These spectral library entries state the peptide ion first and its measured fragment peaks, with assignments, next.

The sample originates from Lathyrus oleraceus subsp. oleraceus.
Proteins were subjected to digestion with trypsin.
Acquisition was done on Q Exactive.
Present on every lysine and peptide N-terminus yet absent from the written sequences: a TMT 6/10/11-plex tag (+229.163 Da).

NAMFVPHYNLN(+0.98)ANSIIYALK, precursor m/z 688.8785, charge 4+
110.072 93 imm H
120.081 61 imm F
136.076 373 imm Y
207.121 179
230.170 211 intact tag
235.118 197 internal PH
248.181 88
249.160 62
253.249 264
255.255 291
257.262 271
259.268 249
344.213 55 b1
376.275 536 y1
415.250 112 b2
489.360 532 y2
512.225 66 internal PHYN
546.291 263 b3
560.397 418 y3
625.309 57 internal PHYNL
665.363 75 a4
693.359 637 b4
723.458 380 y4
740.336 71 internal PHYNLN(+0.98)
764.432 88 a5
792.427 999 b5
836.543 138 y5
998.547 100 a7
1026.538 497 b7
1161.608 101 a8
1189.608 209 b8
1275.650 74 a9
1303.647 542 b9
1388.733 84 a10
1416.729 292 b10
1531.755 296 b11
1602.793 174 b12
1716.837 126 b13
1785.856 208 b14-H2O
1803.870 122 b14
Confidence in the match: probable
Not ruled out: NAMFVPHYNLNAN(+0.98)SIIYALK, outside chance